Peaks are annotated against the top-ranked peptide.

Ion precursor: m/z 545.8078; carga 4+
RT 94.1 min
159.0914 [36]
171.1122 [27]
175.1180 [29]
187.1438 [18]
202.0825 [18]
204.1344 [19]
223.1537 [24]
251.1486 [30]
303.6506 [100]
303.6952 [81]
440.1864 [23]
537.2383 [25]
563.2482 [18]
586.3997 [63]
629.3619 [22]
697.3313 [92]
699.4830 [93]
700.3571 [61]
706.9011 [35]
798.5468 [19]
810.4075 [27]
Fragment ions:
- y1, 175.1180
- y5, 586.3997
- y6, 699.4830
- y7, 798.5468
- y11^2+, 629.3619
- b2, 251.1486
- b6, 697.3313
- b7, 810.4075
- a2, 223.1537
- int LG, 171.1122
- int SN, 202.0825
Likeliest peptide: HLVSMEILSNEEVLGLIKR (90%)
Theoretical neutral mass: 2179.2035 Da | Mass error: -0.6 ppm | Bonds covered: 8 of 18 | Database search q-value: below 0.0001 | Source protein: Aspartate carbamoyltransferase catalytic subunit (pyrB, Q8DUP5) | Measured neutral mass: 2179.202 Da | Residues whose order the peaks leave open: H1-L2, V3-E6, S9-E12, G15-K18

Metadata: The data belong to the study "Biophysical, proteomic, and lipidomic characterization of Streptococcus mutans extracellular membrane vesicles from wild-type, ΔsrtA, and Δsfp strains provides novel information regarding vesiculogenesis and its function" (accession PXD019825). Organism(s): Streptococcus mutans serotype C. Conditions of this sample: material: cytoplasmic membrane; medium: Terleckyj defined medium; genotype: wild type. Digestion: trypsin. MS used: Q Exactive HF.